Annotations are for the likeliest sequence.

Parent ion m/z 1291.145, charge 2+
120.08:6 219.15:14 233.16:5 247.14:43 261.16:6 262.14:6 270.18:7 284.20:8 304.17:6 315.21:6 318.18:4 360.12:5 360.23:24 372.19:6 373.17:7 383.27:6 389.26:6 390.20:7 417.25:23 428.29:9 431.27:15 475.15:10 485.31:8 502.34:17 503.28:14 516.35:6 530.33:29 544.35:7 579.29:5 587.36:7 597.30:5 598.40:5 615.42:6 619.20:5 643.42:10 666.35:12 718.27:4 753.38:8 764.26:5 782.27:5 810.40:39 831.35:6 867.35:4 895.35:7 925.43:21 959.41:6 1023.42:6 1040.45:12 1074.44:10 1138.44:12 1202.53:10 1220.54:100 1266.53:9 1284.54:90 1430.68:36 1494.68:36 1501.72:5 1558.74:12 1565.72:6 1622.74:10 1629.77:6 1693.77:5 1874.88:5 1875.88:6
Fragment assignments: 120.08 imm. F | 219.15 a2 | 233.16 internal FI-CO | 247.14 b2 | 261.16 internal FI | 262.14 y2 | 284.20 internal ILG | 360.12 internal PM(ox)D | 360.23 b3 | 372.19 y3-H2O | 373.17 y3-NH3 | 390.20 y3 | 431.27 internal FILG | 475.15 internal PM(ox)DD | 502.34 a5 | 503.28 y4 | 530.33 b5 | 615.42 a6 | 619.20 internal PM(ox)DDGS | 643.42 b6 | 666.35 y5 | 753.38 y6 | 810.40 y7 | 925.43 y8 | 1040.45 y9 | 1220.54 y11-CH4SO | 1266.53 y11-H2O | 1284.54 y11 | 1430.68 y13-CH4SO | 1494.68 y13 | 1501.72 y14-CH4SO | 1558.74 y15-CH4SO | 1565.72 y14 | 1622.74 y15 | 1629.77 y16-CH4SO | 1693.77 y16 | 1874.88 y19-CH4SO | 1875.88 y19-CH4SO M+1
Peptide: VFILGIGSTAGAPIPM(ox)DDGSYLQDK
Certainty: confident, 98%
Alternative assignments: nothing close
Calculated monoisotopic mass: 2580.2782 Da; Backbone bonds with an ion: 17 of 24; Measured neutral mass: 2580.275 Da; Residues whose order the peaks leave open: V1-F2, L4-G5, G7-T9, P13-I14, P15-M16, D24-K25

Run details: The sample was prepared from Prevotella intermedia ATCC 25611 = DSM 20706. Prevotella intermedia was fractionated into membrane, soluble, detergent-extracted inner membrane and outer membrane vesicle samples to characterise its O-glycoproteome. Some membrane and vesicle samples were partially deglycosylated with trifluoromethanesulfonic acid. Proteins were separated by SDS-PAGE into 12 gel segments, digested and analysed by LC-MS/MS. The sample: strain: ATCC 25611. For digestion, trypsin was used. The instrument was Orbitrap Fusion Lumos.